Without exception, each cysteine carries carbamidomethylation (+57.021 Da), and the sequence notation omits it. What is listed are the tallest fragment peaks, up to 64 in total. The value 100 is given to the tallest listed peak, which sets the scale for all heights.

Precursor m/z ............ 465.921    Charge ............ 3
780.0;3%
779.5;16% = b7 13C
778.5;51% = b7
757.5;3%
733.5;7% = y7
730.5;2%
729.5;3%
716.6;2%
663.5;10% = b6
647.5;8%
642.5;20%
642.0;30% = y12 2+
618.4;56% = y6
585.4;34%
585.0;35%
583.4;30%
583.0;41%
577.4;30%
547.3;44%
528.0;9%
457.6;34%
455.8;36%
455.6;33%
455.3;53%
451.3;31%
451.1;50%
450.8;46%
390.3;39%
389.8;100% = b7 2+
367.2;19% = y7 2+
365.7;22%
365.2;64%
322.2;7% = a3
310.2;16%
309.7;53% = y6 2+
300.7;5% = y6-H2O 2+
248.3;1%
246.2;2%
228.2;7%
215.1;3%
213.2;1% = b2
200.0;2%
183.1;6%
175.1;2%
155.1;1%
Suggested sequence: IVHVDVDPSSISK (fairly high, 90%)
Formula: C61H102N16O21
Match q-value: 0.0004
Order not fixed by the main ion series: H3-V6, P8-K13

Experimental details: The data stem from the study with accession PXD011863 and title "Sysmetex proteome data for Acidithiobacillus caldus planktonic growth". Sample: Acidithiobacillus caldus. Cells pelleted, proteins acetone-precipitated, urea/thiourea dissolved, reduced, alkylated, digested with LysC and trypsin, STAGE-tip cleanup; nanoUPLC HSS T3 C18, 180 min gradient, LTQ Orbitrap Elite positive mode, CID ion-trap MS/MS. Experimental condition: material: planktonic cells. Proteins were subjected to digestion with trypsin. The mass spectrometer was LTQ Orbitrap Elite. MS2 resolution: low (0.5 m/z tolerance).